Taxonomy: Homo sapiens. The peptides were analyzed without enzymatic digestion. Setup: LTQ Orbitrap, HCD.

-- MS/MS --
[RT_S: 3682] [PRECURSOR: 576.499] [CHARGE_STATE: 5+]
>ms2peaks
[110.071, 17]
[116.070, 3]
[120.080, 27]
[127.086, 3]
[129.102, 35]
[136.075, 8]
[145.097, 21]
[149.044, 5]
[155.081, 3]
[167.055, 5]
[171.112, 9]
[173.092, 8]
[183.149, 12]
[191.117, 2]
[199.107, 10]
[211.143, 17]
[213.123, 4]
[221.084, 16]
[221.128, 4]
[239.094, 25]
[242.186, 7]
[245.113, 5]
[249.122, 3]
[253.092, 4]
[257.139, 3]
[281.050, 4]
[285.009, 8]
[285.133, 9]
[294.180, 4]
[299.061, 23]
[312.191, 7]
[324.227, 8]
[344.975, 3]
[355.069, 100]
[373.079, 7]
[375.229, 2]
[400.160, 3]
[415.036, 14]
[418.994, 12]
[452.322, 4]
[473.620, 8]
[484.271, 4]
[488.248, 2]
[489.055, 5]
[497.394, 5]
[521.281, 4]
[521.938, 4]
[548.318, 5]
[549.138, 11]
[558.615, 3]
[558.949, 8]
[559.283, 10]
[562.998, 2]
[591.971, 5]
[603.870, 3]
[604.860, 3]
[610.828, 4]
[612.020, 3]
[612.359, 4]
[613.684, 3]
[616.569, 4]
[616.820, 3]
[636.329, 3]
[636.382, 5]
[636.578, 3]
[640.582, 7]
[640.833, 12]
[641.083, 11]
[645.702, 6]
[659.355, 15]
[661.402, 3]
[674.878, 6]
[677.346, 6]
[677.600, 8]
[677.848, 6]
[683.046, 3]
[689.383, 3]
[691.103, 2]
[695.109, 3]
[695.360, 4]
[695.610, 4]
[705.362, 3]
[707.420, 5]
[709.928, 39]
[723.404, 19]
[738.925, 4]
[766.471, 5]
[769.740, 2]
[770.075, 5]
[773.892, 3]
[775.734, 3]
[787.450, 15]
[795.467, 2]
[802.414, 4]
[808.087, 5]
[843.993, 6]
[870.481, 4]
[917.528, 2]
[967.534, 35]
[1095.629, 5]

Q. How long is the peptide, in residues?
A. Number of residues: 23.

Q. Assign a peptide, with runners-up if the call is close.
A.
#1 TAFHDNEETFLKKYLYEIARRHP: 99%

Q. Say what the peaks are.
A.
mz,ion
110.071,imm H
116.070,y1
120.080,imm F
136.075,imm Y
145.097,a2
155.081,b2-18
173.092,b2
375.229,y6(2+)
400.160,int. FHD
521.281,y8(2+)
562.998,y13(3+)
612.020,y14(3+)
612.359,y14(3+)+i
645.702,y15(3+)
659.355,y10(2+)
723.404,y11(2+)
769.740,y18(3+)
770.075,y18(3+)+i
787.450,y12(2+)
808.087,y19(3+)
843.993,y13(2+)
917.528,y14(2+)
Probable second peptide in the scan: TPLPLIKPYAGPRLPP (3+, m/z 577.35): b2 199.107, y2 213.123, b3 312.191, y6 636.382, y7 707.420, y8 870.481, y9 967.534, y10 1095.629